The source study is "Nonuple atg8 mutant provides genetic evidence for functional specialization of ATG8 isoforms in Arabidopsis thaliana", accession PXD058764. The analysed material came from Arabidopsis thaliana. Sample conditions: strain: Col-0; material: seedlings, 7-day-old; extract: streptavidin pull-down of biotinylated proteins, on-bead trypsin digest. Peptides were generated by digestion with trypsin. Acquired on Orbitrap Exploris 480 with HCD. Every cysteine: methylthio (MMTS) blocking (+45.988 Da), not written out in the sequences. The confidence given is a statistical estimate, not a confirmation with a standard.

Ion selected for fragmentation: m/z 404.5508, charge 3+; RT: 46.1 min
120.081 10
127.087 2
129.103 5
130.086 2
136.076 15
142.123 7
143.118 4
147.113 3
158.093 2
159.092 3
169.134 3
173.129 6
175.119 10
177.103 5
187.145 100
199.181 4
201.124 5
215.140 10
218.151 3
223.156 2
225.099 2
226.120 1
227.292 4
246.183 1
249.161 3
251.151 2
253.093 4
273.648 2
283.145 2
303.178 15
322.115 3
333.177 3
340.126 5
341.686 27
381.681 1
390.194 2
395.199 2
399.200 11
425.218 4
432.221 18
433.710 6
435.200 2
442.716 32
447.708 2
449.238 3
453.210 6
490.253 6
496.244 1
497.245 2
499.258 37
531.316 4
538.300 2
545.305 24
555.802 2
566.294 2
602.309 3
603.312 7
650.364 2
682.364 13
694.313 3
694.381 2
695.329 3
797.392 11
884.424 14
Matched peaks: 175.119 y1+; 303.178 y2+; 432.221 y3+; 545.305 y4+; 682.364 y5+; 341.686 y5++; 797.392 y6+; 399.200 y6++; 884.424 y7+; 442.716 y7++; 499.258 y8++; 555.802 y9++; 215.140 b2+; 158.093 y1-NH3+; 333.177 y5-NH3++; 390.194 y6-H2O++; 433.710 y7-H2O++; 490.253 y8-H2O++; 187.145 a2+; 173.129 int. LS-CO; 201.124 int. LS; 223.156 int. HI-CO; 225.099 int. DH-CO; 251.151 int. HI; 253.093 int. DH; 322.115 int. SDH-H2O; 340.126 int. SDH; 453.210 int. LSDH
Best hit: TILSDHIEQR
Assignment confidence: 0.99
PTMs: none
Elemental formula: C51H86N16O18
Error: -0.0 ppm
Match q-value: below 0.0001
Residues whose order the peaks leave open: none